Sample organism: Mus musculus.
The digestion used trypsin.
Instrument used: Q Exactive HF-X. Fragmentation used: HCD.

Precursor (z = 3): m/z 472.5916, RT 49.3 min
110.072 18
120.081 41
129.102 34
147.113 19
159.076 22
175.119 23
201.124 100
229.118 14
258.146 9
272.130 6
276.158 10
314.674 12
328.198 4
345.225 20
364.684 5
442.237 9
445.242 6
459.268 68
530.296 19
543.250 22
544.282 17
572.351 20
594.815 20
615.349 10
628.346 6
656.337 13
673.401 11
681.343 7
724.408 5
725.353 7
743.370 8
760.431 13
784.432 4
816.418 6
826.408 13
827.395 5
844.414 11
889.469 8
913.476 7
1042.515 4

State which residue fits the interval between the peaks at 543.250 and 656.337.
A gap of 113.087 fits leucine or isoleucine (L/I), residue mass 113.084.

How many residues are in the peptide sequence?
The peptide has 13 residues.

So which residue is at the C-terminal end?
Residue: arginine (R).

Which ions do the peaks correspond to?
- 201.124: internal-IS
- 459.268: y(4)
- 175.119: y(1)
- 543.250: b(5)
- 159.076: a(2)
- 345.225: y(3)
- 572.351: y(5)
- 656.337: b(6)
- 826.408: b(8)-H2O
- 760.431: y(7)
- 673.401: y(6)
- 844.414: b(8)
- 615.349: y(11)++
- 442.237: y(4)-NH3
- 743.370: b(7)
- 725.353: b(7)-H2O
- 628.346: a(6)
- 816.418: a(8)
- 272.130: b(5)++
- 827.395: b(8)-NH3
- 328.198: y(3)-NH3

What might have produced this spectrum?
DAERAISTLNGLR (99%)

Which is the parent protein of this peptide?
ELAV-like protein 1 (Elavl1, P70372), residues 73 to 85.

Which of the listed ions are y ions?
y1, y3, y4, y5, y6, y7 and y11.

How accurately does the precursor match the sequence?
Using the theoretical m/z of 472.5916, one obtains an error of +0.1 ppm.

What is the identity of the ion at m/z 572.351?
The identity of the m/z 572.351 peak is y(5): the last 5 residues (LNGLR), charge 1+.